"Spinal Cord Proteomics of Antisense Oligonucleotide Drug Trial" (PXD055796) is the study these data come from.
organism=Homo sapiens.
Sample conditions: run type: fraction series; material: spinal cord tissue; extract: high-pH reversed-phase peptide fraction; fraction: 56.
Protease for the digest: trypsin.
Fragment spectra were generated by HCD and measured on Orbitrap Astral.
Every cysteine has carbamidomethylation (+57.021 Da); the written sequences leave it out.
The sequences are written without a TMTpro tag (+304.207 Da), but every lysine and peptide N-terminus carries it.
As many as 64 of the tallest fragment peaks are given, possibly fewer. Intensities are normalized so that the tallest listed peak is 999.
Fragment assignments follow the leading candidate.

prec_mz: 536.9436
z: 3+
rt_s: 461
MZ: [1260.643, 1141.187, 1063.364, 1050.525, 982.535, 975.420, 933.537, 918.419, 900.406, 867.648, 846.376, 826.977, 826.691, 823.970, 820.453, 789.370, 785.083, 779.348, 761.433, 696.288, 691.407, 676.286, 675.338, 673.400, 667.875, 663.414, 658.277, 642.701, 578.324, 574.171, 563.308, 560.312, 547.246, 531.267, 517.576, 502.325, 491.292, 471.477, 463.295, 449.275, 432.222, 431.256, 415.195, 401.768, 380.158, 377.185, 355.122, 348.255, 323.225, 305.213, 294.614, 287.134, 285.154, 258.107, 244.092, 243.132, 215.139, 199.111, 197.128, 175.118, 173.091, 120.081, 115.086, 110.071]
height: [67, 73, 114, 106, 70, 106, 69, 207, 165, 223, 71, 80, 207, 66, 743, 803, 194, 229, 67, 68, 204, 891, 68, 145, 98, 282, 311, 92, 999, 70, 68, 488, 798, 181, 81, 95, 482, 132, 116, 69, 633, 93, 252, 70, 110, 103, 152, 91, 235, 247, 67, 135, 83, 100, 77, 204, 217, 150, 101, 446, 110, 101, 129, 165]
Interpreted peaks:
175.118 y1
432.222 y3
547.246 y4
676.286 y5
789.370 y6
918.419 y7
491.292 b1
578.324 b2
691.407 b3
820.453 b4
933.537 b5
287.134 y2-NH3
415.195 y3-NH3
658.277 y5-H2O
900.406 y7-H2O
560.312 b2-H2O
673.400 b3-H2O
463.295 a1
663.414 a3
531.267 parent-NH3^3
215.139 internal-LE-CO
243.132 internal-LE
244.092 internal-DQ
258.107 internal-QE
305.213 whole tag
Assignment: WSLELEDQER [near certain, 99%]
PTMs: only the fixed ones
Calculated mass: 1607.8116 Da
Precursor error: -1.6 ppm
Share of listed intensity explained: 68%
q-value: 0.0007
Protein: Nuclear pore glycoprotein p62 (NUP62, P37198)
Location: 340-349
Protein's organism: Homo sapiens